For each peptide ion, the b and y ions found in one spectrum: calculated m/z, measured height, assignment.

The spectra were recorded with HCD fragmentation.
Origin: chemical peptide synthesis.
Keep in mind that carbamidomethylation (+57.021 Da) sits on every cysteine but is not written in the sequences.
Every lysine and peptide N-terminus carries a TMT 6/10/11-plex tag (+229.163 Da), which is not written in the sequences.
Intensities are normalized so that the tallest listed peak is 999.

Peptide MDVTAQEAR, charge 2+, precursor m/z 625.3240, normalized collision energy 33
(175.1190, 400) [y1] (246.1561, 999) [y2] (361.2107, 150) [b1] (375.1987, 30) [y3] (476.2376, 529) [b2] (503.2572, 40) [y4]
(574.2944, 50) [y5] (575.3060, 160) [b3] (675.3420, 120) [y6] (676.3537, 240) [b4] (747.3909, 190) [b5] (774.4105, 340) [y7]
(875.4494, 170) [b6] (889.4374, 150) [y8] (1004.4920, 310) [b7] (1075.5292, 80) [b8]

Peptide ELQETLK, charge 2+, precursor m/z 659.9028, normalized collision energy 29
(359.2128, 999) [b1] (376.2757, 856) [y1] (472.2969, 714) [b2] (489.3598, 285) [y2] (590.4075, 714) [y3] (600.3555, 428) [b3]
(719.4501, 428) [y4] (729.3980, 571) [b4] (830.4457, 285) [b5] (847.5087, 856) [y5] (943.5298, 428) [b6] (960.5927, 999) [y6]

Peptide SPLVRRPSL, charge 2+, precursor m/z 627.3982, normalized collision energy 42
(132.1019, 10) [y1] (219.1339, 70) [y2] (316.1867, 300) [y3] (317.2022, 999) [b1] (391.7579, 120) [b5^2] (414.2550, 30) [b2]
(469.3007, 190) [y8^2] (469.8085, 480) [b6^2] (472.2878, 360) [y4] (518.3349, 50) [b7^2] (527.3391, 699) [b3] (561.8509, 350) [b8^2]
(626.4075, 400) [b4] (628.3889, 80) [y5] (727.4573, 40) [y6] (782.5086, 110) [b5] (840.5414, 20) [y7] (937.5942, 220) [y8]
(938.6097, 90) [b6]

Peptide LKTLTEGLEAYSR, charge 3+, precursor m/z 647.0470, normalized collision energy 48
(175.1190, 999) [y1] (262.1510, 220) [y2] (343.2543, 490) [b1] (350.7597, 210) [b2^2] (401.2836, 370) [b3^2] (425.2143, 100) [y3]
(457.8256, 330) [b4^2] (496.2514, 430) [y4] (508.3494, 230) [b5^2] (572.8707, 320) [b6^2] (601.3815, 539) [b7^2] (625.2940, 120) [y5]
(657.9235, 50) [b8^2] (700.5121, 90) [b2] (738.3781, 50) [y6] (795.3995, 260) [y7] (801.5599, 70) [b3] (914.6439, 40) [b4]
(924.4421, 80) [y8] (1025.4899, 100) [y9] (1138.5739, 70) [y10] (1201.7556, 40) [b7] (1239.6216, 50) [y11]

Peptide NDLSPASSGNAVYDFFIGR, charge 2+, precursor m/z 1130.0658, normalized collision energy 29
(459.2401, 999) [b2] (572.3242, 500) [b3] (639.3613, 999) [y5] (659.3562, 999) [b4] (958.4629, 250) [y18^2] (1600.7754, 749) [y15]
(1620.7703, 250) [b14] (1915.9185, 749) [y18]

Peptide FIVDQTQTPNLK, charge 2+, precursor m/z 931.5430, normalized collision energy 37
(376.2757, 450) [y1] (377.2386, 879) [b1] (489.3598, 210) [y2] (490.3227, 619) [b2] (589.3911, 290) [b3] (603.4027, 70) [y3]
(700.4555, 999) [y4] (704.4180, 769) [b4] (743.4274, 20) [y11^2] (801.5032, 220) [y5] (832.4766, 220) [b5] (929.5618, 70) [y6]
(933.5243, 140) [b6] (1030.6094, 90) [y7] (1061.5829, 150) [b7] (1158.6680, 80) [y8] (1162.6306, 110) [b8] (1273.6949, 60) [y9]
(1372.7633, 40) [y10] (1373.7262, 40) [b10] (1485.8474, 20) [y11] (1486.8103, 20) [b11]

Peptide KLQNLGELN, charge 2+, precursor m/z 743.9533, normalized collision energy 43
(133.0608, 290) [y1] (246.1448, 120) [y2] (471.8105, 999) [b4^2] (528.3525, 290) [b5^2] (556.8632, 539) [b6^2] (587.4281, 310) [b1]
(621.3845, 210) [b7^2] (700.5121, 90) [b2] (828.5707, 80) [b3] (942.6136, 130) [b4] (1055.6978, 30) [b5] (1112.7192, 30) [b6]
(1241.7618, 20) [b7]

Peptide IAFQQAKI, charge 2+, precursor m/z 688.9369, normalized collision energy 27
(343.2543, 949) [b1] (414.2914, 559) [b2] (489.3598, 180) [y2] (560.3969, 220) [y3] (561.3598, 220) [b3] (623.3896, 999) [b7^2]
(816.5141, 160) [y5] (817.4769, 150) [b5] (888.5141, 80) [b6] (963.5825, 150) [y6] (1034.6196, 350) [y7]